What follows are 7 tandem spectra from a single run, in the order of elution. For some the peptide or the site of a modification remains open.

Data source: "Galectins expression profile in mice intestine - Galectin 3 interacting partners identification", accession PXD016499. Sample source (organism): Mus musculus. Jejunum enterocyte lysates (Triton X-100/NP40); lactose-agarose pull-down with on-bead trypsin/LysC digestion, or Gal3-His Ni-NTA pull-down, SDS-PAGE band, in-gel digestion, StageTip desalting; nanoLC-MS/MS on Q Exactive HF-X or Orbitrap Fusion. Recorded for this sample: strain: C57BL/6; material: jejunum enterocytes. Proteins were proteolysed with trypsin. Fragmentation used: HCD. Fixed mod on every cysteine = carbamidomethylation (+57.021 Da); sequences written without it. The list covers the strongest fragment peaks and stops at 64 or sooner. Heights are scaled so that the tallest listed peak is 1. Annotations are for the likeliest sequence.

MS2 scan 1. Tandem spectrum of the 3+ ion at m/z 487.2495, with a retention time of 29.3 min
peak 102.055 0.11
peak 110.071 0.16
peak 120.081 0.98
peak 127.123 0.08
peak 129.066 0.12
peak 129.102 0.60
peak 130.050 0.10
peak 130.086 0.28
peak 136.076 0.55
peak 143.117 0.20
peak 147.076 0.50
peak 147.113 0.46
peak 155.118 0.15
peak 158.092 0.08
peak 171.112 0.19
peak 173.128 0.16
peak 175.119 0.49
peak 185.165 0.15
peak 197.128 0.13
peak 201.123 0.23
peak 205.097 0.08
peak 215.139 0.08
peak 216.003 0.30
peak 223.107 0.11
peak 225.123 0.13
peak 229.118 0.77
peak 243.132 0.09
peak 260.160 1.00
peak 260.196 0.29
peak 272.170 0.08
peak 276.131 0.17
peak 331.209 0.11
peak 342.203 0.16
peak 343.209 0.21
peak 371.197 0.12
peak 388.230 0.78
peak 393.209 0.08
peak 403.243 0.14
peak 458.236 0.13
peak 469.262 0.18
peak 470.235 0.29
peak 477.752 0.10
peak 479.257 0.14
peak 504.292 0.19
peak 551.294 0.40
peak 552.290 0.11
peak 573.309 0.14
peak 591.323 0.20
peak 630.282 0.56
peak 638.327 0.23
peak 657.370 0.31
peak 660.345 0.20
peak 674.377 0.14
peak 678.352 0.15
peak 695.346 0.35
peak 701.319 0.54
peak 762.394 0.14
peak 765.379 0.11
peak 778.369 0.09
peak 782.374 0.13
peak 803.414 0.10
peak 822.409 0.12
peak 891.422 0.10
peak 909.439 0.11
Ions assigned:
175.119 y1 +R
331.209 y3 +GV
388.230 y4 +G
551.294 y5 +Y
638.327 y6 +S
695.346 y7 +G
782.374 y8 +S
403.243 b3 +RFV
504.292 b4 +T
591.323 b5 +S
678.352 b6 +S
765.379 b7 +S
822.409 b8 +G
909.439 b9 +S
158.092 y1-NH3
573.309 b5-H2O
660.345 b6-H2O
891.422 b9-H2O
120.081 imm F
136.076 imm Y
Suggested sequence: RFVTSSSGSYGGVR
P(correct): 99%
Modified residues: none
Theoretical neutral mass: 1458.7215 Da
Residues whose order the peaks leave open: R1-V3, G12-V13

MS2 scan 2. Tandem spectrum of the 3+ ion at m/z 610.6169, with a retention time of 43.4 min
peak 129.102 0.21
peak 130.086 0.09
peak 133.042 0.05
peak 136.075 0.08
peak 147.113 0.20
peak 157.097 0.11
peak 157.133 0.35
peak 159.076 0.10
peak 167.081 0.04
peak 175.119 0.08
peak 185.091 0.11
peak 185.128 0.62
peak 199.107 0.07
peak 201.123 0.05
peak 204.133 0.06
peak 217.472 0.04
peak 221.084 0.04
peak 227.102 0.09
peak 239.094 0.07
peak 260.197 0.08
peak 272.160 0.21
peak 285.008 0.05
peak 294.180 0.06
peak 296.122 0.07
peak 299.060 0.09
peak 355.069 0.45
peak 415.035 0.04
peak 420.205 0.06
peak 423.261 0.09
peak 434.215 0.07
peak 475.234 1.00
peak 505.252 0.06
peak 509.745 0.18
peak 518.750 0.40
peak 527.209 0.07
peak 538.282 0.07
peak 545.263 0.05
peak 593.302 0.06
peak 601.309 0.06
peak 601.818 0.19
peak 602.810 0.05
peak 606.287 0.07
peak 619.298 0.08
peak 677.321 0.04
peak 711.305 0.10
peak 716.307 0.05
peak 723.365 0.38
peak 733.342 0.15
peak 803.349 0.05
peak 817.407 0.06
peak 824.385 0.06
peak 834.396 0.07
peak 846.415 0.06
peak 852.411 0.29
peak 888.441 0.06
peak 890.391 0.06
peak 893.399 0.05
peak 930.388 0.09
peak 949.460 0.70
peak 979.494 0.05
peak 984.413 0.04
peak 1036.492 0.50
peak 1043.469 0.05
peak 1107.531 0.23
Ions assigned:
175.119 y1 +R
434.215 y4 +GMA
505.252 y5 +A
619.298 y6 +N
733.342 y7 +N
846.415 y8 +I
711.305 b7
824.385 b8 +I
984.413 b9 +C
606.287 b11(2+) +IN
716.307 y7-NH3
133.042 imm C(cam)
Suggested sequence: SQHSGVDICINNAGMAR
P(correct): 90%
Modified residues: only the fixed ones
Theoretical neutral mass: 1828.8309 Da
Residues whose order the peaks leave open: S1-D7, G14-A16

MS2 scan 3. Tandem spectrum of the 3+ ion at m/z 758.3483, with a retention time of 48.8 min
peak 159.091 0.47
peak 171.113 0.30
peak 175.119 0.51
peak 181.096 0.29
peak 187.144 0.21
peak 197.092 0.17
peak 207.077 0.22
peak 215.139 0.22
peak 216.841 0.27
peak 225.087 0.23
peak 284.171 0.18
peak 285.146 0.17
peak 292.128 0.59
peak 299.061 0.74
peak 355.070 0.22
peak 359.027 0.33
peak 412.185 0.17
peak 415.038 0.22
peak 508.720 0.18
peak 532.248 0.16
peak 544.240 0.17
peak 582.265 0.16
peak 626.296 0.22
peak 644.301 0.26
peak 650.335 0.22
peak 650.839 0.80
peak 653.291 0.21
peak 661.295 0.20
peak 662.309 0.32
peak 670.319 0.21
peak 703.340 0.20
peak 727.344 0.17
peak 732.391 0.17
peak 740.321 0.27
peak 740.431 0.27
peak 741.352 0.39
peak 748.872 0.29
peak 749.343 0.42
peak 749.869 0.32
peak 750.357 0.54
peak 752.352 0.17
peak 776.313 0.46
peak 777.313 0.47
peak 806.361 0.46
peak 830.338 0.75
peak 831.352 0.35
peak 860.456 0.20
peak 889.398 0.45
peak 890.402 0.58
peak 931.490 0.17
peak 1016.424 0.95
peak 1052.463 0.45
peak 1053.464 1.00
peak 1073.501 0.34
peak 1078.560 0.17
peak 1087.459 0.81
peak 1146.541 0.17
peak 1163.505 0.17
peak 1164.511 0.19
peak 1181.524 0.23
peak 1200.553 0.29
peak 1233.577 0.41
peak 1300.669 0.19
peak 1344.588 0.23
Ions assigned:
284.171 y2 +HK
670.319 y5 +QEE
830.338 y6 +C
1016.424 y7 +W
508.720 y7(2+)
1087.459 y8 +A
544.240 y8(2+)
1200.553 y9 +L
806.361 y13(2+)
662.309 b5
1073.501 b9
653.291 y5-NH3
225.087 b2-H2O
644.301 b5-H2O
741.352 b6-H2O
752.352 prec-H2O(3+)
412.185 internal PNAE
159.091 imm W
Suggested sequence: [Acetyl]-EAQKYPNAELAWCQEEHK
P(correct): 30%

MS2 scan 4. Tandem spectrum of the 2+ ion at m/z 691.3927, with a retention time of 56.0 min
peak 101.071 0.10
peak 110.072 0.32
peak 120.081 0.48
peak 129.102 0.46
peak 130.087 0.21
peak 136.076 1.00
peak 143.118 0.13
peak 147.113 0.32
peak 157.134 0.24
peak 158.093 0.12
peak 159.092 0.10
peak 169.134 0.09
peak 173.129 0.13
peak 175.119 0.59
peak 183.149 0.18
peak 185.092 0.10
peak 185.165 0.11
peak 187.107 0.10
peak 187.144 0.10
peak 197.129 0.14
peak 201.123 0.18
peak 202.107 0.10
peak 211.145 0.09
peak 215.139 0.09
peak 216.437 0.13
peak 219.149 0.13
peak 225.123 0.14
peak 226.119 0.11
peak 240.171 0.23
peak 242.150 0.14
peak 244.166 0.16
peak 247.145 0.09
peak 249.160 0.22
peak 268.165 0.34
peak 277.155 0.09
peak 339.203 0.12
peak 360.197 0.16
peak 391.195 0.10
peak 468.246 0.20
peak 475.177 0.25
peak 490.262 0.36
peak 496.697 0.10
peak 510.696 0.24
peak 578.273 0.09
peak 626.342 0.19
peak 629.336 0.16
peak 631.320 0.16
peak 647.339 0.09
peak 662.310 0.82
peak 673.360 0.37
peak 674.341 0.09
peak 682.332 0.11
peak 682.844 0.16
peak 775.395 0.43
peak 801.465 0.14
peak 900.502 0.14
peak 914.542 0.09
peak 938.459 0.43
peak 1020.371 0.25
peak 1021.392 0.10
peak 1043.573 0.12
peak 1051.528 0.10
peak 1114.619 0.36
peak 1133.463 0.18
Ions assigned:
175.119 y1 +R
360.197 y3 +GQ
801.465 y7
914.542 y8 +I
1114.619 y10 +AE
268.165 b2 +[Delta:H(2)C(2)]-LQ
339.203 b3 +A
468.246 b4 +E
158.093 y1-NH3
240.171 a2
101.071 imm Q
Suggested sequence: [Delta:H(2)C(2)]-LQAEIEALKGQR
P(correct): 85%
Modified residues: an acetaldehyde adduct on the N-terminus
Theoretical neutral mass: 1380.7725 Da
Residues whose order the peaks leave open: L1-Q2, E6-K9, G10-Q11

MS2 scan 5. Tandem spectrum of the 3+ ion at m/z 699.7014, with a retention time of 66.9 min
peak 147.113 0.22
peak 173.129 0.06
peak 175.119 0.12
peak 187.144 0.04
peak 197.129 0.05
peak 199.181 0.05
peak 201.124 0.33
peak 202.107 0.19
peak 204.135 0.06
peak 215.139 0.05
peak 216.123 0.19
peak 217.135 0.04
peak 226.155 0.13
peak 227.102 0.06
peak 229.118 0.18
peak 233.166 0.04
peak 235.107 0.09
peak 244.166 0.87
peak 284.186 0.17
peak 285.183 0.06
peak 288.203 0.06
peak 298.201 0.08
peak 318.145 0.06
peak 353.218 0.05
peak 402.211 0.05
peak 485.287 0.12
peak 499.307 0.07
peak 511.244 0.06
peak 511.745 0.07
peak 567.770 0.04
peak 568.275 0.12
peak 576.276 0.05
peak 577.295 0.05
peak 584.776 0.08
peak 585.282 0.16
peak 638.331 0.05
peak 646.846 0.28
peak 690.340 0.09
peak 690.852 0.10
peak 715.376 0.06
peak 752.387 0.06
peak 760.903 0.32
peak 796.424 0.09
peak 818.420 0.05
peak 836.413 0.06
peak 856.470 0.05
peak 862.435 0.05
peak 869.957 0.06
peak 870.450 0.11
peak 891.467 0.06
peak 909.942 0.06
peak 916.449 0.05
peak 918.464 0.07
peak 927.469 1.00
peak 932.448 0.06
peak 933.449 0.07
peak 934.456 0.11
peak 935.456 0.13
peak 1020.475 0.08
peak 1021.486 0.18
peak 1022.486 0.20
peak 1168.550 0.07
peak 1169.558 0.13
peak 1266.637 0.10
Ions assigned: no assignments
Suggested sequence: none found

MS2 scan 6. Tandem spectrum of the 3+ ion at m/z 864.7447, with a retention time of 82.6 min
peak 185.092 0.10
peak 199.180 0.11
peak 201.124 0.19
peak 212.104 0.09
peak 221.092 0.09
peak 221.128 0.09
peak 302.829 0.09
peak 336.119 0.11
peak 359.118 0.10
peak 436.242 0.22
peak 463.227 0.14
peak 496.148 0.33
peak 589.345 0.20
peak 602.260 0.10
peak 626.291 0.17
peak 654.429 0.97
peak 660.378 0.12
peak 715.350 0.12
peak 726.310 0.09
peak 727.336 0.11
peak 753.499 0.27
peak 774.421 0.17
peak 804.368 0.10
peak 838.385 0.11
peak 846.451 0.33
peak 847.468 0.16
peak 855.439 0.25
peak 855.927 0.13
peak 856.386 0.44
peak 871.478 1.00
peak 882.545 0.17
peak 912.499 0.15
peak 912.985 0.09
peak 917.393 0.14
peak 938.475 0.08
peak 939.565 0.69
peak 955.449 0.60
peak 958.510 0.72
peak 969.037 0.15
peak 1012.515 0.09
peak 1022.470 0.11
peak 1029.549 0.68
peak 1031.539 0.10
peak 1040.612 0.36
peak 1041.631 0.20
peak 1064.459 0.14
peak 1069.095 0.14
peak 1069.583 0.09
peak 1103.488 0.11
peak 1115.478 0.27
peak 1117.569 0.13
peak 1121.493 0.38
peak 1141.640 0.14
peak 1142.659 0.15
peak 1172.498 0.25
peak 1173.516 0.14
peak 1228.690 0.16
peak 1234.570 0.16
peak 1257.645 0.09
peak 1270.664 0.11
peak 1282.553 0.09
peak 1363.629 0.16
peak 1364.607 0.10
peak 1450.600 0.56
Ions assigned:
589.345 y5
660.378 y6 +A
774.421 y7 +N
871.478 y8 +P
436.242 y8(2+)
958.510 y9 +S
1029.549 y10 +A
1257.645 y12 +DI
463.227 b4
626.291 b5 +Y
727.336 b6 +T
856.386 b7 +E
955.449 b8 +V
1115.478 b9 +C
1172.498 b10 +G
1450.600 b12 +YD
1012.515 y10-NH3
838.385 b7-H2O
185.092 a2
212.104 internal PN
221.092 internal GY
336.119 internal GYD
496.148 internal CGYD
Suggested sequence: [Delta:H(2)C(2)]-EGLHYTEVCGYDIASPNAGPLFR
P(correct): 75%

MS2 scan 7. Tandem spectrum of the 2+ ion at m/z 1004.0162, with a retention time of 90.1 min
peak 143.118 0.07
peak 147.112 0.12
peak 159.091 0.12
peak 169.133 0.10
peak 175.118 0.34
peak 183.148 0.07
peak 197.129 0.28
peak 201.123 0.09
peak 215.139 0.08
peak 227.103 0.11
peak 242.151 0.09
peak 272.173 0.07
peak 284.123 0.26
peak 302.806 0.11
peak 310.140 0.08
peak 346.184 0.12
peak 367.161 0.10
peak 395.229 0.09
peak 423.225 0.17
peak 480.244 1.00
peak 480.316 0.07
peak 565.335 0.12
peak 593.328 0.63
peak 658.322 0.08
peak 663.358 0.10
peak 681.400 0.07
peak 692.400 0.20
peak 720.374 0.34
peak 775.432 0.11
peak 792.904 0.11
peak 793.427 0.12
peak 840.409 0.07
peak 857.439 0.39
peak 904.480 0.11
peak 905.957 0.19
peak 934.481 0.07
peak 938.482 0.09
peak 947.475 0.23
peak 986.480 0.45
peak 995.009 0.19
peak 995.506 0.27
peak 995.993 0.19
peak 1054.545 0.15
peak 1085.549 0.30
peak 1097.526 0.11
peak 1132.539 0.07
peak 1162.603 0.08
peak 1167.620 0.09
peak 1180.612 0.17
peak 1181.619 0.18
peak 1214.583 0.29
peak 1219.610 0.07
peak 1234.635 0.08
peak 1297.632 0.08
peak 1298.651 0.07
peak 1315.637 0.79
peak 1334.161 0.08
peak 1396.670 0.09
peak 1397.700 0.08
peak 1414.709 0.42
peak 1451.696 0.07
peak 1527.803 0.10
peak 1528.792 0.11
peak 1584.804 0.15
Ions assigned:
175.118 y1 +R
346.184 y3 +GN
663.358 y6 +GFL
720.374 y7 +G
857.439 y8 +H
986.480 y9 +E
1085.549 y10 +V
1214.583 y11 +E
1315.637 y12 +T
658.322 y12(2+)
1414.709 y13 +V
1527.803 y14 +L
1584.804 y15 +G
792.904 y15(2+)
905.957 y17(2+) +PE
934.481 y18(2+) +G
197.129 b2 +[Delta:H(2)C(2)]-IG
423.225 b4 +PE
480.244 b5 +G
593.328 b6 +L
692.400 b7 +V
840.409 y8-NH3
1297.632 y12-H2O
1397.700 y13-NH3
775.432 b8-H2O
904.480 b9-H2O
169.133 a2
395.229 a4
565.335 a6
995.009 prec-H2O(2+)
995.506 prec-NH3(2+)
201.123 internal VT
227.103 internal PE
284.123 internal GPE
Suggested sequence: [Delta:H(2)C(2)]-IGPEGLVTEVEHGGFLGNR
P(correct): 85%
Modified residues: an acetaldehyde adduct on the N-terminus
Theoretical neutral mass: 2006.0221 Da
Residues whose order the peaks leave open: P3-E4, G14-L16, G17-N18